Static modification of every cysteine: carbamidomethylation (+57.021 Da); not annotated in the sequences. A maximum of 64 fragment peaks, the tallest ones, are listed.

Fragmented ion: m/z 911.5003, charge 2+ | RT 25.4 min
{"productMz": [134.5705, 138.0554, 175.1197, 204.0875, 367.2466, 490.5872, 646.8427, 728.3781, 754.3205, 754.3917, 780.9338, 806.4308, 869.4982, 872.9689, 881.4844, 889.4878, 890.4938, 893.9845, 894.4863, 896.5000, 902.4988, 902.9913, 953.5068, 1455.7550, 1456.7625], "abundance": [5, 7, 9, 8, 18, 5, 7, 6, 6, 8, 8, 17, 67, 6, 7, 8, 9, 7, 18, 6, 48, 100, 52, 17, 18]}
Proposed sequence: LPRPSSLSDKTQLHSR 90%
Modified residues: none | Explained intensity: 77% | Bond coverage: 5 of 15 | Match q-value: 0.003 | From protein: Fermitin family homolog 3 (FERMT3, Q86UX7) | Location: 213-228 | Species: Homo sapiens
Annotated peaks: 175.1197 y1 | 869.4982 y7 | 1455.7550 y13 | 728.3781 y13++ | 806.4308 y14++ | 367.2466 b3 | 953.5068 b9 | 780.9338 b14++ | 902.4988 prec-H2O++ | 902.9913 prec-NH3++ | 1456.7625 y13 isotope

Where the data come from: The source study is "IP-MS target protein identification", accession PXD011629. Sample details: material: SDS-PAGE gel band of immunoprecipitate; treatment: immunoprecipitation with monoclonal antibody; extract: antibody pull-down, in-gel digest. The protease used was trypsin. Note that fragmentation was by HCD.